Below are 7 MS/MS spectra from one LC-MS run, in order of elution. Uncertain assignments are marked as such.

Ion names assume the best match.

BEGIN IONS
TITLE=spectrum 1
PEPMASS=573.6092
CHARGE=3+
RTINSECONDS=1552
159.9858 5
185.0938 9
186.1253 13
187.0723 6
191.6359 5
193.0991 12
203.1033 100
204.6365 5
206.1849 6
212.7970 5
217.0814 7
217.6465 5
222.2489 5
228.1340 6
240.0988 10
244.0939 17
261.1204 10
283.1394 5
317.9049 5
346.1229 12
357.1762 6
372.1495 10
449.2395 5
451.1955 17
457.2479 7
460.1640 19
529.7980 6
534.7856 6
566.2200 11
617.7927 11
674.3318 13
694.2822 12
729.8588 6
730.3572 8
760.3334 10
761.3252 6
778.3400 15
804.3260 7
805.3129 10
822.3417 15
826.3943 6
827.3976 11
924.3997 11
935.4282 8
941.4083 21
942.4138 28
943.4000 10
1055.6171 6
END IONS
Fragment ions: {"y4": 451.1955, "y5": 566.2200, "y6": 694.2822, "y7": 822.3417, "y8": 935.4282, "y10^2+": 617.7927, "y11^2+": 674.3318, "b3": 244.0939, "b4": 372.1495, "b8^2+": 449.2395, "y7-H2O": 804.3260, "y7-NH3": 805.3129, "y12-NH3^2+": 729.8588, "b14-NH3^2+": 778.3400, "y12-NH3^2+ isotope": 730.3572}
Proposed sequence: GGEQINK(cam)IQQDSGC(cam)K (more likely than not, 75%); other (less likely, 25%)

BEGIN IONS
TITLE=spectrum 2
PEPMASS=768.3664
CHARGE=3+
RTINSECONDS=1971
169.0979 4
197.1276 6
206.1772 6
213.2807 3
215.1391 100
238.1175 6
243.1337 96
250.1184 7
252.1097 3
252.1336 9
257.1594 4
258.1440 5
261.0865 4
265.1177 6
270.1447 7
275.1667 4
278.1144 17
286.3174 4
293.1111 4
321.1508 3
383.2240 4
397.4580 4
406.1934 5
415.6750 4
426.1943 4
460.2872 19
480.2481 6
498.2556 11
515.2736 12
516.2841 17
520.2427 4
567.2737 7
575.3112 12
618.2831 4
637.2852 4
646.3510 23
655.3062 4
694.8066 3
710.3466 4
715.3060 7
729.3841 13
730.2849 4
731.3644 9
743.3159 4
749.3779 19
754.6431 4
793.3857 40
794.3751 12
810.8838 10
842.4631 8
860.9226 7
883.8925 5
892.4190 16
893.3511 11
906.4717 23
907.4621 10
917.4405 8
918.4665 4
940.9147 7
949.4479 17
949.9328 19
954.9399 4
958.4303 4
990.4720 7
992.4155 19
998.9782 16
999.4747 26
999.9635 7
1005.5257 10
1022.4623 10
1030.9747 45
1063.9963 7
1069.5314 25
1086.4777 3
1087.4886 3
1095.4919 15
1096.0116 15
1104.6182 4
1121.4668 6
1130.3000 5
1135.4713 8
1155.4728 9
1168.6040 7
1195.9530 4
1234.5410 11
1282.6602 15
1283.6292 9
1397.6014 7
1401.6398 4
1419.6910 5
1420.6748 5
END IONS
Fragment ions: {"y2": 275.1667, "y3": 460.2872, "y4": 575.3112, "y5": 646.3510, "y6": 793.3857, "y7": 906.4717, "y8": 1069.5314, "y9": 1168.6040, "y10": 1282.6602, "y11": 1419.6910, "y11^2+": 710.3466, "y13^2+": 810.8838, "y14^2+": 892.4190, "y15^2+": 949.4479, "y16^2+": 1030.9747, "y17^2+": 1095.4919, "b2": 243.1337, "b3": 406.1934, "b4": 520.2427, "b9": 1135.4713, "b10": 1234.5410, "b11": 1397.6014, "y2-H2O": 257.1594, "y2-NH3": 258.1440, "y6-CH4SO": 729.3841, "y7-CH4SO": 842.4631, "y8-CH4SO": 1005.5257, "y15-CH4SO^2+": 917.4405, "y15-NH3^2+": 940.9147, "y16-CH4SO^2+": 998.9782, "y16-NH3^2+": 1022.4623, "y17-H2O^2+": 1086.4777, "a2": 215.1391, "internal-YN-CO": 250.1184, "internal-HN": 252.1097, "internal-EY-CO": 265.1177, "internal-YN": 278.1144, "internal-EY": 293.1111, "y16-CH4SO^2+ isotope": 999.4747}
Proposed sequence: LEYNYNSHNVYIM(ox)ADK(cam)QK (highly likely, 90%)
Error: +3.7 ppm; Intensity explained: 65%

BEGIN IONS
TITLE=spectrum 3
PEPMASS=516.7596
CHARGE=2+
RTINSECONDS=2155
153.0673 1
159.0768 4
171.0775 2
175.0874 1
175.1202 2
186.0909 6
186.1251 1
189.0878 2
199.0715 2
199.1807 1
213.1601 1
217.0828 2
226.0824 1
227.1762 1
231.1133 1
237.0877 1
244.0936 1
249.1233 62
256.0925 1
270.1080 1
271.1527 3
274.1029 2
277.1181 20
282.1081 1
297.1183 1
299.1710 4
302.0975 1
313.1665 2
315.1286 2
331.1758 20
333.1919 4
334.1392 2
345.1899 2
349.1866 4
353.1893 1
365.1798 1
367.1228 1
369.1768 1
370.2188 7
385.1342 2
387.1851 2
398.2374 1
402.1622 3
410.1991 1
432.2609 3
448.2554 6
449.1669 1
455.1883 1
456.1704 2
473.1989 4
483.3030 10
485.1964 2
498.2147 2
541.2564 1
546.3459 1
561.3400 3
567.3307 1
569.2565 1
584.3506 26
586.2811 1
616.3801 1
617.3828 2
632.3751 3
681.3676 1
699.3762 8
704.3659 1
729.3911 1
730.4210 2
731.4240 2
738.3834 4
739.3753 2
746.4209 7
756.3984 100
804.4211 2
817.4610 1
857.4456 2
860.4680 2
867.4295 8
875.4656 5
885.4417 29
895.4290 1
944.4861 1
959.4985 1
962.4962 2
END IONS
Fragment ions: -
Proposed sequence: no peptide assigned

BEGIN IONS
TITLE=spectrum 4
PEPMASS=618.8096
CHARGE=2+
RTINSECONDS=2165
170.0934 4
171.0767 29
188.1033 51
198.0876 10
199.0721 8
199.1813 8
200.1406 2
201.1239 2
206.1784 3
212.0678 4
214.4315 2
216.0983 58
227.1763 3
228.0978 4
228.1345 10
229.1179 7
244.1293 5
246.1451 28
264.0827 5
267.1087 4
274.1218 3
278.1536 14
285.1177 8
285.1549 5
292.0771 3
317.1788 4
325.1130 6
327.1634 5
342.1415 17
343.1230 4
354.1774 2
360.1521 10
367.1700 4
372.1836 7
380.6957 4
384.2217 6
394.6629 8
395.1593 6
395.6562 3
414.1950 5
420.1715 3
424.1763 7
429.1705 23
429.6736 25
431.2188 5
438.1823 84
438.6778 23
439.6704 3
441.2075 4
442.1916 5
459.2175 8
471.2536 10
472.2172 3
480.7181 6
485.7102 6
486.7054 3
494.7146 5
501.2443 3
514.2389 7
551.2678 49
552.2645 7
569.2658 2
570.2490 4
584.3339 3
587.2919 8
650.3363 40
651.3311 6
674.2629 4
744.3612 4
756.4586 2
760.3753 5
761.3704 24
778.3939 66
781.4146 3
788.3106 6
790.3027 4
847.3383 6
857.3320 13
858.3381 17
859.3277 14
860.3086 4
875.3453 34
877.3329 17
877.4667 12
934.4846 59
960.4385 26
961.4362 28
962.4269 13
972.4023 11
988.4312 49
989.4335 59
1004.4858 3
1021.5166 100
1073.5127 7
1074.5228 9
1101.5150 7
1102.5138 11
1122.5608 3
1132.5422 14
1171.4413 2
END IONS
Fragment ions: {"y2": 278.1536, "y3": 438.1823, "y4": 551.2678, "y5": 650.3363, "y6": 778.3939, "y7": 877.4667, "y8": 934.4846, "y9": 1021.5166, "y10": 1122.5608, "b2": 216.0983, "b4": 360.1521, "b5": 459.2175, "y3-H2O": 420.1715, "y6-NH3": 761.3704, "y9-NH3": 1004.4858, "b2-H2O": 198.0876, "b2-NH3": 199.0721, "b3-H2O": 285.1177, "b4-H2O": 342.1415, "b4-NH3": 343.1230, "b5-H2O": 441.2075, "b5-NH3": 442.1916, "b6-H2O": 569.2658, "b6-NH3": 570.2490, "b8-H2O": 781.4146, "a2": 188.1033, "internal-VQ-CO": 200.1406, "internal-VQ": 228.1345, "internal-SGV": 244.1293, "internal-C(cam)M-CO": 264.0827, "internal-IC(cam)": 274.1218, "internal-GVQ": 285.1549, "internal-C(cam)M": 292.0771, "internal-GVQV": 384.2217}
Proposed sequence: NTSGVQVIC(cam)MK (almost certain, 99%)
Error: +3.6 ppm; Intensity explained: 51%; Specificity: one end was not made by the enzyme

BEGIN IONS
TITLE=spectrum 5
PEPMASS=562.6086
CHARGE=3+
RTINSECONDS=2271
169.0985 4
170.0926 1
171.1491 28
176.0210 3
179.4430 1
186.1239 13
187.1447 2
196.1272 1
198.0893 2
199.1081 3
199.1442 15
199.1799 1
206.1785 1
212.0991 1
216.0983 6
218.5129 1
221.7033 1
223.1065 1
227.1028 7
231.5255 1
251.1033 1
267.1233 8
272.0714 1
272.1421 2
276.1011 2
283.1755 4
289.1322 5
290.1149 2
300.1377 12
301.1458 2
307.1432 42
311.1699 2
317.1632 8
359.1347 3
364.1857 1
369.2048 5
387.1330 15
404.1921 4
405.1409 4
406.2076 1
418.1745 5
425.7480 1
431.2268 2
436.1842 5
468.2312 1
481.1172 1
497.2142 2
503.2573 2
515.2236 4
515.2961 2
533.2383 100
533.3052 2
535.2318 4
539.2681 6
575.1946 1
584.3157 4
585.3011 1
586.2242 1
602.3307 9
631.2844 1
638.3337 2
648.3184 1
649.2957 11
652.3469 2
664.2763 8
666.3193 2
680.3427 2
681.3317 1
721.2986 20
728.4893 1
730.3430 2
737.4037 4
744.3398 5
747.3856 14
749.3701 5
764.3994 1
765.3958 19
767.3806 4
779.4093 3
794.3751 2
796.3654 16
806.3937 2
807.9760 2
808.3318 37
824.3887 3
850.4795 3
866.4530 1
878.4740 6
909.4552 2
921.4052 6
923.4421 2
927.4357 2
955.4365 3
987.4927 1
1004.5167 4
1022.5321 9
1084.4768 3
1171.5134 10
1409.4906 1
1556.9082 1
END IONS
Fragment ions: {"y2": 307.1432, "y3": 436.1842, "y4": 533.2383, "y4^2+": 267.1233, "y5": 664.2763, "y6": 721.2986, "y7": 808.3318, "y8": 921.4052, "y9": 1084.4768, "y10": 1171.5134, "y12^2+": 744.3398, "b2": 199.1442, "b4": 515.2961, "b5": 602.3307, "b6": 765.3958, "b7": 878.4740, "b9": 1022.5321, "y2-H2O": 289.1322, "y2-NH3": 290.1149, "y3-H2O": 418.1745, "y4-H2O": 515.2236, "b5-H2O": 584.3157, "b5-NH3": 585.3011, "b6-H2O": 747.3856, "b7-NH3^2+": 431.2268, "b9-H2O": 1004.5167, "b9-NH3^2+": 503.2573, "b12-H2O^2+": 681.3317, "a2": 171.1491, "a6": 737.4037, "a7": 850.4795, "internal-PE-CO": 199.1081, "internal-SY-CO": 223.1065, "internal-PE": 227.1028, "internal-SY": 251.1033, "internal-SGM": 276.1011, "internal-MK(cam)": 317.1632, "internal-SYL": 364.1857, "internal-PEC(cam)": 387.1330, "internal-MK(cam)S": 404.1921}
Proposed sequence: VVMK(cam)SYLSGMPEC(cam)K (about even, 60%); VVM(cam)KSYLSGMPEC(cam)K (less likely, 10%); other (less likely, 30%)

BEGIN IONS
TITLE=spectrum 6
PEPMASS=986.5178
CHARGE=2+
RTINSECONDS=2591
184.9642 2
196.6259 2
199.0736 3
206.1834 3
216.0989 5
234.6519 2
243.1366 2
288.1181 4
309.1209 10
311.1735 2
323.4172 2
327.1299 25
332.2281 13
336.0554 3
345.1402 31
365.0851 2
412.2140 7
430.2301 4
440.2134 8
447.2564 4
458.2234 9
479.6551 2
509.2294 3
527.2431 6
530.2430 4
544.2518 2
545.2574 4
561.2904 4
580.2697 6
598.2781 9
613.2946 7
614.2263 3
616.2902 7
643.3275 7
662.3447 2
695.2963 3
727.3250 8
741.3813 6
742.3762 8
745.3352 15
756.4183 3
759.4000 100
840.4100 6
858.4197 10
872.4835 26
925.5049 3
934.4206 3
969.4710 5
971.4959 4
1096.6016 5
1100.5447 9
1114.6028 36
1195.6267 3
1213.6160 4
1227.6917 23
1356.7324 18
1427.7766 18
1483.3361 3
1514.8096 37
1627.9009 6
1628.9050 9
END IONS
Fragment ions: {"y2": 332.2281, "y3": 447.2564, "y4": 561.2904, "y5": 662.3447, "y6": 759.4000, "y7": 872.4835, "y9": 1114.6028, "y10": 1227.6917, "y11": 1356.7324, "y12": 1427.7766, "y13": 1514.8096, "y14": 1627.9009, "b3": 345.1402, "b4": 458.2234, "b5": 545.2574, "b6": 616.2902, "b7": 745.3352, "b8": 858.4197, "b10": 1100.5447, "b11": 1213.6160, "y3-NH3": 430.2301, "y6-H2O": 741.3813, "y6-NH3": 742.3762, "y9-H2O": 1096.6016, "b2-H2O": 199.0736, "b3-H2O": 327.1299, "b4-H2O": 440.2134, "b5-H2O": 527.2431, "b6-H2O": 598.2781, "b7-H2O": 727.3250, "b8-H2O": 840.4100, "b11-H2O": 1195.6267, "internal-SQ": 216.0989, "internal-SAE": 288.1181, "internal-PTNDK(cam)": 613.2946, "y14 isotope": 1628.9050}
Proposed sequence: ESQISAEIELLPTNDK(cam)K (more likely than not, 70%); other (less likely, 30%)

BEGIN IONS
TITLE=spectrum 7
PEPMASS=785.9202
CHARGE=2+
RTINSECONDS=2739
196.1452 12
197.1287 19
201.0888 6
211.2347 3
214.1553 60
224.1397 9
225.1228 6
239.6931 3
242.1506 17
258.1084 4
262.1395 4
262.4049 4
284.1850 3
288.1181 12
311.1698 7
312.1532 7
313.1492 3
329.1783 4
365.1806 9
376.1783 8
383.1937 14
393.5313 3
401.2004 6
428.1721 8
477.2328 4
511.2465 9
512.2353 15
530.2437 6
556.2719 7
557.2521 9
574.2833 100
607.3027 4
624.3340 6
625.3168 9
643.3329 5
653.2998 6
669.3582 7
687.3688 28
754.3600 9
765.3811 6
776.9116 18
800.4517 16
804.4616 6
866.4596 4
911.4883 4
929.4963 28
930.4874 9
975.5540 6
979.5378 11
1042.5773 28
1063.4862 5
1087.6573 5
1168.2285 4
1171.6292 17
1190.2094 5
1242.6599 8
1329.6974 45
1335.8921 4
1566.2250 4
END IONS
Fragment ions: {"y2": 262.1395, "y3": 376.1783, "y4": 477.2328, "y5": 574.2833, "y6": 687.3688, "y7": 800.4517, "y8": 929.4963, "y9": 1042.5773, "y10": 1171.6292, "y11": 1242.6599, "y12": 1329.6974, "b2": 242.1506, "b3": 329.1783, "y5-H2O": 556.2719, "y5-NH3": 557.2521, "y6-H2O": 669.3582, "y8-H2O": 911.4883, "b2-H2O": 224.1397, "b2-NH3": 225.1228, "b3-H2O": 311.1698, "b3-NH3": 312.1532, "b4-NH3": 383.1937, "b5-H2O": 511.2465, "b5-NH3": 512.2353, "b6-H2O": 624.3340, "b6-NH3": 625.3168, "b7-NH3": 754.3600, "b8-H2O": 866.4596, "b9-H2O": 979.5378, "a2": 214.1553, "p-H2O^2+": 776.9116, "internal-AE": 201.0888, "internal-SAE": 288.1181, "internal-PTN": 313.1492, "internal-ISAE": 401.2004}
Proposed sequence: QISAEIELLPTNDK (almost certain, 99%)
Error: +0.5 ppm; Intensity explained: 79%; Specificity: one end was not made by the enzyme

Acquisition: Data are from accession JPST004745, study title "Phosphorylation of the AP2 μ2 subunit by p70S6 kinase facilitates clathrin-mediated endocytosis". In terms of species, the sample is from Rattus rattus. Recorded for this sample: treatment: vehicle (DMSO). The enzyme used for digestion was trypsin. Which instrument and fragmentation? LTQ Orbitrap Elite and HCD.